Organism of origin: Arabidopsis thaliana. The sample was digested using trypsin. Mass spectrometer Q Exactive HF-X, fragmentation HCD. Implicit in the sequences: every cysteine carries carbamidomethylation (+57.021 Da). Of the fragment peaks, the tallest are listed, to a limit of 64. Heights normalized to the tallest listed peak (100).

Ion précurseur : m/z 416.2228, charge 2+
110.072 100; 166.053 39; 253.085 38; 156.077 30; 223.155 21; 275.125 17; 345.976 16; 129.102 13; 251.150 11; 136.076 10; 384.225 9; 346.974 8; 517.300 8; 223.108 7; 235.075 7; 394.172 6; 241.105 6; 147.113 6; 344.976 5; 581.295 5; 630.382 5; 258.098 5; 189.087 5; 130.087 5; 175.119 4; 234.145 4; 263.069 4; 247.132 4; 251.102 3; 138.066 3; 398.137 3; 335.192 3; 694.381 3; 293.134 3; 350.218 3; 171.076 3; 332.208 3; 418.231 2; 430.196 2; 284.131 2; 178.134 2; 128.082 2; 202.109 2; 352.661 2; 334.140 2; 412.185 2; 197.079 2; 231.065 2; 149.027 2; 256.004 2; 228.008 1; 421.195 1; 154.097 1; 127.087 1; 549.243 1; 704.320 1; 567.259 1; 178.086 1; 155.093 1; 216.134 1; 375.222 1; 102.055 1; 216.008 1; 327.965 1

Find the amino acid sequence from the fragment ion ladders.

At charge 2+, a precursor m/z of 416.2228 gives a neutral mass of 830.431 Da.

Take water plus a proton (19.018) as the start and read the y series from the C-terminus:
y1 147.113: +128.095 = K
y2 234.145: +87.032 = S
y3 335.192: +101.047 = T
y5 581.295: +246.103 = maybe M(+15.99) + V; order not shown
y6 694.381: +113.086 = L/I
How far from the last y ion to MH+? 137.06 = H

For the b series, read from the N-terminus and start from a proton (1.007):
b2 251.150: +250.143 = maybe H + L/I; order not shown
b3 350.218: +99.068 = V

The complement of y 335.192 lies 147.04 from b 350.218: M(+15.99)

Peptide match HIVM[Oxidation]TSK; calc. mass 830.432 Da. Telling L from I takes more than these masses.

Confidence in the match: near certain
Marked peaks:
147.113	y1
234.145	y2
335.192	y3
581.295	y5
694.381	y6
251.150	b2
350.218	b3
129.102	y1-H2O
130.087	y1-NH3
216.134	y2-H2O
418.231	y4-CH4SO
517.300	y5-CH4SO
630.382	y6-CH4SO
332.208	b3-H2O
223.155	a2
384.225	precursor-CH4SO 2+
110.072	Imm-H